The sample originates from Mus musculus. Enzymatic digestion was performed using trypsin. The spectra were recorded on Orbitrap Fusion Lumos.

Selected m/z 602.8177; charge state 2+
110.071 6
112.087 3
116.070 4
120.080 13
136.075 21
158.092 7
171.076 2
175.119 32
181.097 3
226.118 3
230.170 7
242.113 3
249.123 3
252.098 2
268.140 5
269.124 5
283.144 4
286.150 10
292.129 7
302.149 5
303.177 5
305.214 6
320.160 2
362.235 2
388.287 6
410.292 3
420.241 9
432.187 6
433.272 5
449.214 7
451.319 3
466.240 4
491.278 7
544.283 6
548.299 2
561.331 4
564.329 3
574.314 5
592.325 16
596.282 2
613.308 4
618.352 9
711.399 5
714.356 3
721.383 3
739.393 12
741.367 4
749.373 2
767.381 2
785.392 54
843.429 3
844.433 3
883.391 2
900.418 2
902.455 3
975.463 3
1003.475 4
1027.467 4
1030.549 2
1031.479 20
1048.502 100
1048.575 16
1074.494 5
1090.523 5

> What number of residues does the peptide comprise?
It has 7 residues.

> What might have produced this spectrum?
[+304.2071]-DATFYQR
Match probability: 99%
Other possibilities: n/a

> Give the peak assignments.
175.119	y1
303.177	y2
466.240	y3
613.308	y4
714.356	y5
785.392	y6
420.241	b1
491.278	b2
592.325	b3
739.393	b4
902.455	b5
158.092	y1-NH3
286.150	y2-NH3
449.214	y3-NH3
596.282	y4-NH3
767.381	y6-H2O
574.314	b3-H2O
721.383	b4-H2O
564.329	a3
711.399	a4
249.123	internal TF
292.129	internal YQ
302.149	internal ATF-H2O
320.160	internal ATF
112.087	immonium R-NH3
120.080	immonium F
136.075	immonium Y
305.214	tag ion

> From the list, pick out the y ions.
y1, y2, y3, y4, y5 and y6.

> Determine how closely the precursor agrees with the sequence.
m/z (calc) = 602.8177; error = 0.0 ppm.